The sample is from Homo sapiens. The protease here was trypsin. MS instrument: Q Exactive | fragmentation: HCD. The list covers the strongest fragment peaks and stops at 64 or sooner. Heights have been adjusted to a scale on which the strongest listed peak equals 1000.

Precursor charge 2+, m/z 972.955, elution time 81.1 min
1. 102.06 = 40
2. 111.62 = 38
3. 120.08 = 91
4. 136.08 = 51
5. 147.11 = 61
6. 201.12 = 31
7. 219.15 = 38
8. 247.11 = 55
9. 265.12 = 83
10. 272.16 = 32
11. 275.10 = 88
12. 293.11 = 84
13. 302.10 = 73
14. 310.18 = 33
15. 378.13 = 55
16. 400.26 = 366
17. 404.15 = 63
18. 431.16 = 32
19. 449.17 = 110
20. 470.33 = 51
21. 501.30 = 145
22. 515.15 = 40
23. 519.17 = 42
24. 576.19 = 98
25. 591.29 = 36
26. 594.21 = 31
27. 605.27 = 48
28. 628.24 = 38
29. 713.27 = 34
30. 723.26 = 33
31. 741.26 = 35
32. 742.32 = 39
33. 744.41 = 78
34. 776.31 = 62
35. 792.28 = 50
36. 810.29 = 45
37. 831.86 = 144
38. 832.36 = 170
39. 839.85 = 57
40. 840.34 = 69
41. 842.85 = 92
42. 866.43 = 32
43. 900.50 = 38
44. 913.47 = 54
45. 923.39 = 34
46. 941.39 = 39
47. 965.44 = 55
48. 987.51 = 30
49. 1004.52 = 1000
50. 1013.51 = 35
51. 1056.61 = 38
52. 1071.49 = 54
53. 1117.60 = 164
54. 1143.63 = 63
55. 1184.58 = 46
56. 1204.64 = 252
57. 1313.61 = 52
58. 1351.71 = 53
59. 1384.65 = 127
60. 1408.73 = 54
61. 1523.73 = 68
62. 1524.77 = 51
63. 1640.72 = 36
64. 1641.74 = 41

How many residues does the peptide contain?
17 residues in total.

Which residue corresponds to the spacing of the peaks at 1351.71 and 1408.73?
The spacing of 57.02 matches glycine (G), whose residue mass is 57.02.

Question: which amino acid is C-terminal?
K, that is, lysine.

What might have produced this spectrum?
EYEDGFSLPYGWTPGVK, probability 0.99

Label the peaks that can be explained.
a1 at 102.06, immonium F at 120.08, immonium Y at 136.08, y1 at 147.11, internal SL at 201.12, a2 at 265.12, b2-H2O at 275.10, b2 at 293.11, internal EDG at 302.10, y4 at 400.26, b3-H2O at 404.15, internal EDGF at 449.17, y5 at 501.30, b4-H2O at 519.17, b5-H2O at 576.19, b5 at 594.21, internal PYGWT at 605.27, b6-H2O at 723.26, y7 at 744.41, b7-H2O at 810.29, b8 at 941.39, y9 at 1004.52, y10 at 1117.60, y11 at 1204.64, y12 at 1351.71, y13 at 1408.73

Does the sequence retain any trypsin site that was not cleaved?
Count: 0.

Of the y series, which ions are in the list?
y1, y4, y5, y7, y9, y10, y11, y12 and y13.

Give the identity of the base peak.
The m/z 1004.52 peak is y9, meaning the last 9 residues (PYGWTPGVK), charge 1+.